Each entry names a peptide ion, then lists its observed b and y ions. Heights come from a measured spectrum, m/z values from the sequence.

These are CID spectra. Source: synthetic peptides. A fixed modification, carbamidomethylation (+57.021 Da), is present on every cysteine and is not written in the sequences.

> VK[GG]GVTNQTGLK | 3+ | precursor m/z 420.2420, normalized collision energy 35
- 130.602=10 <y2 2+>
- 147.113=240 <y1>
- 159.113=30 <y3 2+>
- 171.610=90 <b2 2+>
- 200.121=30 <b3 2+>
- 209.637=40 <y4 2+>
- 249.655=270 <b4 2+>
- 260.197=150 <y2>
- 273.666=160 <y5 2+>
- 300.179=800 <b5 2+>
- 317.218=740 <y3>
- 330.687=870 <y6 2+>
- 342.214=350 <b2>
- 357.201=540 <b6 2+>
- 381.211=1000 <y7 2+>
- 399.235=470 <b3>
- 418.266=40 <y4>
- 430.745=20 <y8 2+>
- 459.256=310 <y9 2+>
- 471.754=820 <b8 2+>
- 498.303=810 <b4>
- 500.265=320 <b9 2+>
- 546.325=820 <y5>
- 556.807=410 <b10 2+>
- 580.325=240 <y10 2+>
- 599.351=580 <b5>
- 660.367=660 <y6>
- 713.394=190 <b6>
- 761.415=140 <y7>
- 841.453=10 <b7>

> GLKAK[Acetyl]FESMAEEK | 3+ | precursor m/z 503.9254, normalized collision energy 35
- 147.113=30 <y1>
- 171.113=70 <b2>
- 185.626=10 <b4 2+>
- 238.621=10 <y4 2+>
- 270.679=130 <b5 2+>
- 276.155=180 <y2>
- 299.208=40 <b3>
- 304.141=50 <y5 2+>
- 344.213=260 <b6 2+>
- 347.657=210 <y6 2+>
- 370.245=80 <b4>
- 405.198=190 <y3>
- 408.734=700 <b7 2+>
- 412.179=110 <y7 2+>
- 452.250=250 <b8 2+>
- 476.235=880 <y4>
- 485.713=720 <y8 2+>
- 517.771=120 <b9 2+>
- 540.350=410 <b5>
- 553.289=110 <b10 2+>
- 570.766=20 <y9 2+>
- 606.284=60 <y10 2+>
- 607.276=290 <y5>
- 617.810=170 <b11 2+>
- 670.332=620 <y11 2+>
- 682.332=130 <b12 2+>
- 687.419=190 <b6>
- 694.308=1000 <y6>
- 726.874=10 <y12 2+>
- 816.461=130 <b7>
- 823.350=180 <y7>
- 903.493=50 <b8>
- 970.419=60 <y8>

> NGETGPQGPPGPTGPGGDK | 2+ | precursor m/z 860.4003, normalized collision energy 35
- 301.114=30 <b3>
- 319.161=30 <y3>
- 376.183=20 <y4>
- 402.162=70 <b4>
- 441.719=40 <y10 2+>
- 459.183=30 <b5>
- 473.235=160 <y5>
- 490.246=30 <y11 2+>
- 530.257=210 <y6>
- 582.786=20 <y13 2+>
- 631.305=220 <y7>
- 659.823=230 <y15 2+>
- 684.295=110 <b7>
- 710.347=580 <y16 2+>
- 728.357=210 <y8>
- 741.316=170 <b8>
- 774.868=100 <y17 2+>
- 785.379=110 <y9>
- 803.379=140 <y18 2+>
- 838.369=130 <b9>
- 882.432=220 <y10>
- 935.422=20 <b10>
- 979.484=1000 <y11>
- 992.443=100 <b11>
- 1036.506=820 <y12>
- 1089.496=10 <b12>
- 1164.564=30 <y13>
- 1190.544=120 <b13>
- 1247.565=70 <b14>
- 1261.617=270 <y14>
- 1318.639=200 <y15>
- 1401.639=30 <b16>
- 1419.686=60 <y16>
- 1458.661=10 <b17>
- 1573.688=40 <b18>

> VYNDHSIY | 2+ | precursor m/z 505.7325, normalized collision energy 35
- 182.081=450 <y1>
- 263.139=160 <b2>
- 295.165=20 <y2>
- 358.654=10 <b6 2+>
- 377.182=30 <b3>
- 415.196=70 <b7 2+>
- 456.198=50 <y7 2+>
- 492.209=20 <b4>
- 519.256=20 <y4>
- 629.268=30 <b5>
- 634.283=50 <y5>
- 716.300=50 <b6>
- 748.326=630 <y6>
- 829.384=1000 <b7>
- 911.389=90 <y7>

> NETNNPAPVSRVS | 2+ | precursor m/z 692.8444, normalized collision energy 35
- 244.093=70 <b2>
- 345.140=30 <b3>
- 361.219=80 <y3>
- 448.251=380 <y4>
- 459.183=40 <b4>
- 463.756=20 <y9 2+>
- 520.778=30 <y10 2+>
- 547.320=40 <y5>
- 571.302=160 <y11 2+>
- 573.226=280 <b5>
- 590.789=210 <b11 2+>
- 635.823=60 <y12 2+>
- 640.323=680 <b12 2+>
- 644.373=1000 <y6>
- 670.279=50 <b6>
- 715.410=80 <y7>
- 741.316=200 <b7>
- 812.462=810 <y8>
- 926.505=180 <y9>
- 937.437=180 <b9>
- 1024.469=40 <b10>
- 1040.548=100 <y10>
- 1141.596=130 <y11>
- 1180.571=20 <b11>

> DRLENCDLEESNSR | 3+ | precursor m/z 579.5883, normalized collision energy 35
- 175.119=30 <y1>
- 262.151=100 <y2>
- 272.135=60 <b2>
- 296.638=50 <y5 2+>
- 314.656=20 <b5 2+>
- 361.159=100 <y6 2+>
- 376.194=230 <y3>
- 385.219=40 <b3>
- 394.671=100 <b6 2+>
- 417.701=150 <y7 2+>
- 452.185=330 <b7 2+>
- 463.226=670 <y4>
- 475.215=40 <y8 2+>
- 508.727=740 <b8 2+>
- 514.262=190 <b4>
- 555.230=150 <y9 2+>
- 573.248=160 <b9 2+>
- 592.269=1000 <y5>
- 612.251=50 <y10 2+>
- 628.305=260 <b5>
- 637.770=730 <b10 2+>
- 681.286=380 <b11 2+>
- 721.311=840 <y6>
- 733.315=40 <y12 2+>
- 738.307=150 <b12 2+>
- 781.823=70 <b13 2+>
- 788.336=70 <b6>
- 834.395=120 <y7>
- 903.362=300 <b7>
- 949.422=40 <y8>
- 1016.447=190 <b8>
- 1145.489=60 <b9>

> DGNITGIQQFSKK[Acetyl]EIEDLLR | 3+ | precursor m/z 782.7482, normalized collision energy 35
- 287.099=50 <b3>
- 288.203=40 <y2>
- 400.183=40 <b4>
- 401.287=30 <y3>
- 501.230=30 <b5>
- 516.314=100 <y4>
- 558.252=10 <b6>
- 593.346=40 <y9 2+>
- 636.862=60 <y10 2+>
- 645.357=230 <y5>
- 671.336=20 <b7>
- 710.396=30 <y11 2+>
- 730.381=50 <b13 2+>
- 758.441=220 <y6>
- 774.425=120 <y12 2+>
- 794.902=190 <b14 2+>
- 799.394=10 <b8>
- 838.454=110 <y13 2+>
- 851.444=210 <b15 2+>
- 887.483=80 <y7>
- 894.996=60 <y14 2+>
- 915.965=120 <b16 2+>
- 923.507=380 <y15 2+>
- 927.453=20 <b9>
- 974.031=1000 <y16 2+>
- 1030.021=240 <b18 2+>
- 1057.589=40 <y8>
- 1074.521=20 <b10>
- 1086.563=250 <b19 2+>
- 1087.594=120 <y18 2+>
- 1161.553=20 <b11>
- 1289.648=20 <b12>

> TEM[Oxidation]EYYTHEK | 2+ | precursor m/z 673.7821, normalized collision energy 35
- 231.098=70 <b2>
- 276.155=60 <y2>
- 378.133=50 <b3>
- 413.214=120 <y3>
- 507.176=90 <b4>
- 514.262=290 <y4>
- 558.737=1000 <y8 2+>
- 600.729=10 <b9 2+>
- 623.258=80 <y9 2+>
- 677.325=30 <y5>
- 833.302=50 <b6>
- 840.389=380 <y6>
- 934.350=30 <b7>
- 969.431=330 <y7>
- 1071.409=80 <b8>
- 1116.467=290 <y8>
- 1200.451=80 <b9>

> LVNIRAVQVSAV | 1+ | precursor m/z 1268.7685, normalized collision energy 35
- 440.287=90 <b4>
- 503.282=10 <y5>
- 596.388=560 <b5>
- 667.425=140 <b6>
- 766.493=230 <b7>
- 829.489=180 <y8>
- 894.552=450 <b8>
- 942.573=590 <y9>
- 993.620=260 <b9>
- 1056.616=230 <y10>
- 1080.652=330 <b10>
- 1151.690=1000 <b11>
- 1155.684=90 <y11>

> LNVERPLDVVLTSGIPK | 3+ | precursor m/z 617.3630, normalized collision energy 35
- 228.134=30 <b2>
- 244.166=190 <y2>
- 327.203=20 <b3>
- 357.250=20 <y3>
- 358.221=30 <y7 2+>
- 407.755=20 <y8 2+>
- 414.271=50 <y4>
- 469.259=20 <b8 2+>
- 501.303=90 <y5>
- 518.793=200 <b9 2+>
- 568.327=370 <b10 2+>
- 602.351=220 <y6>
- 624.869=30 <b11 2+>
- 675.393=60 <b12 2+>
- 697.922=30 <y13 2+>
- 715.435=220 <y7>
- 718.909=40 <b13 2+>
- 747.420=120 <b14 2+>
- 762.443=90 <y14 2+>
- 803.962=1000 <b15 2+>
- 811.977=230 <y15 2+>
- 814.503=60 <y8>
- 852.488=20 <b16 2+>
- 868.999=30 <y16 2+>
- 937.510=20 <b8>
- 1036.579=40 <b9>
- 1135.647=30 <b10>

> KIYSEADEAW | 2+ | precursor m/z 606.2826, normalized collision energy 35
- 205.097=240 <y1>
- 242.186=10 <b2>
- 276.134=110 <y2>
- 405.177=90 <y3>
- 468.719=40 <b8 2+>
- 492.282=60 <b4>
- 504.238=140 <b9 2+>
- 520.204=90 <y4>
- 591.241=140 <y5>
- 621.324=90 <b5>
- 692.361=140 <b6>
- 720.284=30 <y6>
- 807.316=330 <y7>
- 936.431=250 <b8>
- 970.379=50 <y8>
- 1007.468=1000 <b9>
- 1083.463=20 <y9>

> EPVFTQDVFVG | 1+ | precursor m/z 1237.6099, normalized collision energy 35
- 574.287=30 <b5>
- 702.346=30 <b6>
- 765.378=10 <y7>
- 817.373=50 <b7>
- 912.446=30 <y8>
- 916.441=350 <b8>
- 1063.510=390 <b9>
- 1162.578=1000 <b10>